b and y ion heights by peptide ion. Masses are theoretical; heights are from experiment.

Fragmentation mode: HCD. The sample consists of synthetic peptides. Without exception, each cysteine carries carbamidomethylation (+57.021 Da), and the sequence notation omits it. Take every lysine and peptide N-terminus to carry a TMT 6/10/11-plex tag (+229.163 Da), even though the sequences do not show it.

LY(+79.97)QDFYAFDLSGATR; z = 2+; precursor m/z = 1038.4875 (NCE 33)
175.119 25 y1
276.167 6 y2
343.254 35 b1
347.204 4 y3
404.225 11 y4
491.257 13 y5
586.284 14 b2
604.341 100 y6
714.343 12 b3
719.368 12 y7
829.369 60 b4
866.437 13 y8
937.474 18 y9
976.438 20 b5
1100.537 13 y10
1139.501 17 b6
1210.538 16 b7
1247.605 36 y11
1357.607 7 b8
1362.632 7 y12
1472.634 28 b9
1490.691 5 y13
1585.718 3 b10
1729.771 1 b12
1733.721 7 y14
1800.808 2 b13
1901.856 3 b14

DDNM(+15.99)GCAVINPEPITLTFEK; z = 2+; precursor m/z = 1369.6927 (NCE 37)
345.197 36 b1
376.276 86 y1
460.224 98 b2
505.318 43 y2
574.267 33 b3
652.387 65 y3
721.302 13 b4
753.434 85 y4
866.518 47 y5
938.355 19 b6
967.566 58 y6
1009.392 39 b7
1108.460 41 b8
1177.703 100 y8
1221.544 18 b9
1306.746 9 y9
1335.587 18 b10
1403.798 50 y10
1517.841 16 y11
1630.925 10 y12

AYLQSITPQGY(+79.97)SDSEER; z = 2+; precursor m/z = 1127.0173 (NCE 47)
175.119 41 y1
301.207 100 b1
304.162 30 y2
433.204 3 y3
464.271 68 b2
520.236 31 y4
577.355 25 b3
635.263 3 y5
705.413 21 b4
722.295 2 y6
792.445 11 b5
905.529 1 b6
1022.346 1 y8

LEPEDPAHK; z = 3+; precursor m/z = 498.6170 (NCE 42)
257.171 97 y2²⁺
292.690 17 y3²⁺
341.216 19 y4²⁺
343.254 28 b1
376.276 100 y1
398.729 2 y5²⁺
472.297 83 b2
511.777 2 y7²⁺
513.335 49 y2
569.350 4 b3
584.372 21 y3
681.424 10 y4
698.392 14 b4
813.419 55 b5
981.509 2 b7

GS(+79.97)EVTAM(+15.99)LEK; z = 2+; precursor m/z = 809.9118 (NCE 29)
287.192 30 b1
376.276 100 y1
454.190 33 b2
505.318 36 y2
583.233 11 b3
618.402 29 y3
682.301 35 b4
836.475 11 y5
854.386 7 b6
937.523 14 y6
1036.591 10 y7
1165.634 13 y8

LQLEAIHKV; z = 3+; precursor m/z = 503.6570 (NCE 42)
306.705 42 y3²⁺
343.254 35 b1
363.247 2 y4²⁺
398.766 1 y5²⁺
471.313 96 b2
475.344 100 y2
584.397 49 b3
612.403 52 y3
713.440 92 b4
725.487 6 y4
784.477 60 b5
796.524 4 y5
897.561 11 b6
925.567 1 y6

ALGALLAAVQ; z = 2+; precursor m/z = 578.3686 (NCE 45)
147.076 33 y1
246.145 7 y2
301.207 11 b1
414.291 8 b2
471.313 15 b3
542.350 65 b4
655.434 100 b5
768.518 25 b6
839.555 10 b7
910.592 1 b8

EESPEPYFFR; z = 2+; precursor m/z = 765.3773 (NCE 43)
175.119 65 y1
322.187 14 y2
359.213 55 b1
469.256 9 y3
488.255 55 b2
575.287 69 b3
632.319 3 y4
672.340 4 b4
729.372 90 y5
801.383 100 b5
858.414 2 y6
898.436 7 b6
955.467 17 y7
1042.499 21 y8
1061.499 11 b7
1171.542 11 y9
1208.567 2 b8

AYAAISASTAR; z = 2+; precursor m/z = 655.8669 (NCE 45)
175.119 100 y1
246.156 7 y2
301.207 30 b1
347.204 3 y3
353.198 1 y7²⁺
424.235 2 y9²⁺
434.236 4 y4
464.271 19 b2
505.273 2 y5
535.308 31 b3
592.305 6 y6
606.345 49 b4
705.389 5 y7
719.429 11 b5
776.426 4 y8
806.461 6 b6
847.463 6 y9
1010.527 4 y10

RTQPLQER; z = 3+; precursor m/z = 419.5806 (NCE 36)
175.119 100 y1
193.639 8 b1²⁺
304.162 8 y2
308.192 20 b3²⁺
321.682 9 y5²⁺
356.719 17 b4²⁺
413.261 23 b5²⁺
432.220 38 y3
477.290 25 b6²⁺
487.319 22 b2
541.811 12 b7²⁺
545.304 27 y4
642.357 51 y5
770.416 4 y6
871.463 8 y7

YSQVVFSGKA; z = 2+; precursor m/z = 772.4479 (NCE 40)
393.234 54 b1
447.313 14 y2
480.266 43 b2
504.334 32 y3
591.366 39 y4
608.324 100 b3
707.393 71 b4
727.924 2 b9²⁺
738.435 46 y5
806.461 45 b5
837.503 30 y6
936.572 10 y7
953.529 14 b6
1040.561 6 b7
1064.630 3 y8
1097.583 3 b8
1151.662 9 y9

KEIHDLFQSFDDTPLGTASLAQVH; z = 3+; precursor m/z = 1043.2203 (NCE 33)
156.077 68 y1
255.145 20 y2
358.739 6 b2²⁺
383.204 7 y3
415.281 4 b3²⁺
454.241 15 y4
483.810 13 b4²⁺
541.324 100 b5²⁺
547.304 4 y11²⁺
567.325 6 y5
587.428 4 b1
597.866 50 b6²⁺
654.357 11 y6
671.400 38 b7²⁺
716.471 9 b2
725.394 5 y7
735.429 50 b8²⁺
778.945 14 b9²⁺
826.442 4 y8
829.555 9 b3
852.480 7 b10²⁺
883.463 12 y9
909.993 28 b11²⁺
966.614 7 b4
967.507 47 b12²⁺
1018.030 37 b13²⁺
1066.557 5 b14²⁺
1081.641 13 b5
1093.600 20 y11
1123.099 7 b15²⁺
1151.610 6 b16²⁺
1194.648 10 y12
1237.652 4 b18²⁺
1281.168 4 b19²⁺
1309.675 4 y13
1341.793 5 b7
1373.229 5 b21²⁺
1424.702 3 y14
1437.258 3 b22²⁺
1469.852 4 b8
1658.802 3 y16
1933.929 3 y18

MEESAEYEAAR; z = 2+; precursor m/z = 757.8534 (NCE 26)
175.119 69 y1
246.156 6 y2
317.193 91 y3
361.211 53 b1
446.236 6 y4
490.253 55 b2
609.299 78 y5
619.296 53 b3
706.328 15 b4
738.342 9 y6
777.365 20 b5
809.379 12 y7
896.411 44 y8
906.408 100 b6
1025.453 41 y9
1069.471 22 b7
1154.496 38 y10
1198.514 65 b8
1269.551 23 b9
1340.588 37 b10

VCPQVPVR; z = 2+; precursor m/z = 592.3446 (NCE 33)
175.119 100 y1
274.187 2 y2
329.239 86 b1
371.240 35 y3
428.229 7 y7²⁺
470.309 8 y4
489.269 73 b2
586.322 4 b3
695.420 56 y6
714.381 49 b4
813.449 89 b5
855.451 77 y7
910.502 3 b6
1009.570 25 b7